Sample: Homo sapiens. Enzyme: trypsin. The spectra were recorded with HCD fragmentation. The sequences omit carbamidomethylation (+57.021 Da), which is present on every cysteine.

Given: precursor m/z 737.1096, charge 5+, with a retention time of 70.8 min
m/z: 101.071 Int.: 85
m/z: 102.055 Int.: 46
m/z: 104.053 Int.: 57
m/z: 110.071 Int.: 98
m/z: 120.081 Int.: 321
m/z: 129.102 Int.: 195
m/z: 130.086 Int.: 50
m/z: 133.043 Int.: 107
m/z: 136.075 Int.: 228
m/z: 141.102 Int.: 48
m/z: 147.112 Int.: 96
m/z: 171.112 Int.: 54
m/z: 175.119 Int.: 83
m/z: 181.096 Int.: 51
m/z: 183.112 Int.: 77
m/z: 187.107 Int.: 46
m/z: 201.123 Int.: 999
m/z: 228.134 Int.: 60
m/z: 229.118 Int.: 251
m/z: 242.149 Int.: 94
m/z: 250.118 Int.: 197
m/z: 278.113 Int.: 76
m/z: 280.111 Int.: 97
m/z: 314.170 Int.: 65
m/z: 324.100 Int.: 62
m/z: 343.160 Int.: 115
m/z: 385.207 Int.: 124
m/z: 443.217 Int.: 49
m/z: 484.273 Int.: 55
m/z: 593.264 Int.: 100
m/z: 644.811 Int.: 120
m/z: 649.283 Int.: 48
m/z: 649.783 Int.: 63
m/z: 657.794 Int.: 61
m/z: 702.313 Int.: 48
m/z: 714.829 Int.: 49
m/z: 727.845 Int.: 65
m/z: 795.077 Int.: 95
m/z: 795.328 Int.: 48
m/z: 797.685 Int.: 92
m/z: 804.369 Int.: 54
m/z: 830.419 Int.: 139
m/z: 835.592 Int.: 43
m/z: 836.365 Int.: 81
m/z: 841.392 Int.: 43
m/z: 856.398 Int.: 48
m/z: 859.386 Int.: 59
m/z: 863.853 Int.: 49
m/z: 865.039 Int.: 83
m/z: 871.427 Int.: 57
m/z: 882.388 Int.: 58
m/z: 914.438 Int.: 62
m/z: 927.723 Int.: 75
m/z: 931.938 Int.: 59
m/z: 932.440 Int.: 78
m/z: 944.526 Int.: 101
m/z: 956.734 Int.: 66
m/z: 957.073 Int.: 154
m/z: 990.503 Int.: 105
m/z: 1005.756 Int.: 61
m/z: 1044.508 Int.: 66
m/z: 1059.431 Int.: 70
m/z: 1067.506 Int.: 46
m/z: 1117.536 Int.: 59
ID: DLNYCFSGMSDHRYGDGGSTFQSTTGHCVHMR picked at isotope +1 - moderate, 75%; DLNYCFSGMSDHRYGDGGSTFQ[Deamidated]STTGHCVHMR - very weak, 10%
Either deamidation, or the instrument picked a heavier isotope.
Taxon: Homo sapiens | Measured neutral mass: 3680.512 Da (M+1 peak)
Assignments (top candidate): 101.071 (immonium Q), 104.053 (immonium M), 110.071 (immonium H), 120.081 (immonium F), 133.043 (immonium C(cam)), 136.075 (immonium Y), 175.119 (y1), 201.123 (a2), 228.134 (LN internal), 229.118 (b2), 250.118 (NY-CO internal), 278.113 (NY internal), 324.100 (YC internal), 343.160 (b3), 443.217 (y3), 593.264 (y10++), 702.313 (y5), 797.685 (y21+++), 865.039 (y23+++), 927.723 (y25+++), 956.734 (y26+++), 957.073 (y26+++ M+1), 1005.756 (y27+++)